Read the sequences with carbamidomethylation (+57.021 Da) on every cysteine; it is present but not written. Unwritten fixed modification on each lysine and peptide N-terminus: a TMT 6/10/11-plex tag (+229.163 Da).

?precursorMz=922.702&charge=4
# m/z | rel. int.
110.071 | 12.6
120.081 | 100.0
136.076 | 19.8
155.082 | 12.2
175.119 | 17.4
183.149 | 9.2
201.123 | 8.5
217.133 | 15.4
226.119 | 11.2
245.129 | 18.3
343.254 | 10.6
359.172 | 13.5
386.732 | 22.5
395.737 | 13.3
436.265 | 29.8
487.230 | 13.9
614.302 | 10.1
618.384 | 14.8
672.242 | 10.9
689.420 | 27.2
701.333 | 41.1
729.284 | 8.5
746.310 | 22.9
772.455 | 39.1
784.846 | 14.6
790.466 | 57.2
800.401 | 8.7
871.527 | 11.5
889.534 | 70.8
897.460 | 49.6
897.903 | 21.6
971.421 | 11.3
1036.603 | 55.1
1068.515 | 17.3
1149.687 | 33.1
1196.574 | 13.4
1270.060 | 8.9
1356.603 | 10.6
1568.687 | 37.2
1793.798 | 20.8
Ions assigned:
m/z 175.119: y1
m/z 614.302: y6
m/z 701.333: y7
m/z 800.401: y8
m/z 897.460: y9
m/z 1068.515: y11
m/z 1196.574: y13
m/z 1356.603: y14
m/z 1568.687: y16
m/z 784.846: y16(2+)
m/z 1793.798: y19
m/z 1270.060: y26(2+)
m/z 343.254: b1
m/z 618.384: b4
m/z 689.420: b5
m/z 790.466: b6
m/z 889.534: b7
m/z 1036.603: b8
m/z 1149.687: b9
m/z 772.455: b6-H2O
m/z 871.527: b7-H2O
m/z 155.082: int PG
m/z 201.123: int TV
m/z 217.133: int PF-CO
m/z 226.119: int PGA
m/z 245.129: int PF
m/z 359.172: int PFN
m/z 487.230: int PFNQ
m/z 110.071: imm(H)
m/z 120.081: imm(F)
Proposed peptide: LAGFATVFLPFNQGSDPGAPDCGAGNPVSSASGHR - 99%
Intensity explained: 82% | Cleavages seen: 17 of 34 | Organism: Synechococcus elongatus | Measured neutral mass: 3686.779 Da | Residues whose order the peaks leave open: A2-F4, P10-D16, P17-A19, P20-D21, G23-A24, G25-N26, S30-H34

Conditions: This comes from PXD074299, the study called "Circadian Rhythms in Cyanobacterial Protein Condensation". This one is from Synechococcus elongatus PCC 7942 = FACHB-805. Sample details: strain: PCC 7942; time: dawn; extract: insoluble pellet fraction. The digesting enzyme was trypsin. The fragmentation method was HCD, and the measurements were made on Orbitrap Fusion Lumos.